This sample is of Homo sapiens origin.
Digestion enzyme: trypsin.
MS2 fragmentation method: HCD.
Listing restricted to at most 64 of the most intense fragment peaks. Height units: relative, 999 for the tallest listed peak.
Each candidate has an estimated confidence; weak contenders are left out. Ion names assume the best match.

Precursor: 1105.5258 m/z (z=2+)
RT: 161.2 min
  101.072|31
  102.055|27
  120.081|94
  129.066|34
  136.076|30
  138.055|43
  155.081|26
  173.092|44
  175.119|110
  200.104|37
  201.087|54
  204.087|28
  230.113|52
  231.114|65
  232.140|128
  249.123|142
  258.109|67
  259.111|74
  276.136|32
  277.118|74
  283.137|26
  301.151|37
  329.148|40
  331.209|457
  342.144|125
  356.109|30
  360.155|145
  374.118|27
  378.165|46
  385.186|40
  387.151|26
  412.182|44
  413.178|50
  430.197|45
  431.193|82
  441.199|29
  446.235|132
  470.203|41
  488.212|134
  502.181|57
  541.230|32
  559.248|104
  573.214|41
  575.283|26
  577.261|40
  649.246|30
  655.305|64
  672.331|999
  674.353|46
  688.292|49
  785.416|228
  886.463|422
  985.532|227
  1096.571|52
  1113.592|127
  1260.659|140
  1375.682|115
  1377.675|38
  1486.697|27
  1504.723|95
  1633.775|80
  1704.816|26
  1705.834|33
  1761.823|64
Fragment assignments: 672.331 -> y6 | 331.209 -> y3 | 886.463 -> y8 | 785.416 -> y7 | 985.532 -> y9 | 360.155 -> b3-18 | 249.123 -> a2 | 1260.659 -> y11 | 488.212 -> b5-18 | 446.235 -> y4 | 232.140 -> y2 | 1113.592 -> y10 | 1375.682 -> y12 | 175.119 -> y1 | 559.248 -> b6-18 | 1504.723 -> y13 | 120.081 -> immonium F | 431.193 -> b4-18 | 1633.775 -> y14 | 277.118 -> b2 | 258.109 -> int GAE | 655.305 -> y6-17 | 1761.823 -> y16 | 201.087 -> int AE | 1096.571 -> y10-17 | 230.113 -> int TAG | 688.292 -> b7-18 | 378.165 -> b3 | 173.092 -> int TA | 329.148 -> int AGAE | 577.261 -> b6 | 301.151 -> int TAGA | 200.104 -> int AGA | 129.066 -> int AG | 1705.834 -> y15 isotope | 276.136 -> int FQ | 101.072 -> immonium Q | 356.109 -> int EED-18 | 441.199 -> int PEDV | 374.118 -> int EED | 102.055 -> a1 | 387.151 -> int GAEE | 155.081 -> int TA-18 | 1704.816 -> y15 | 575.283 -> y5
Proposed peptide: EFTAGAEEDFQVTLPEDVGR
P(correct): 99%
Next best: -
Mods: none; Precursor mass error: +8.8 ppm; Intensity explained: 85%; Bonds covered: 18 of 19; Protein match: Polyunsaturated fatty acid lipoxygenase ALOX15B (ALOX15B, O15296); Position in protein: 44-63; Observed mass: 2209.037 Da; Stretches of unproven order: E1-F2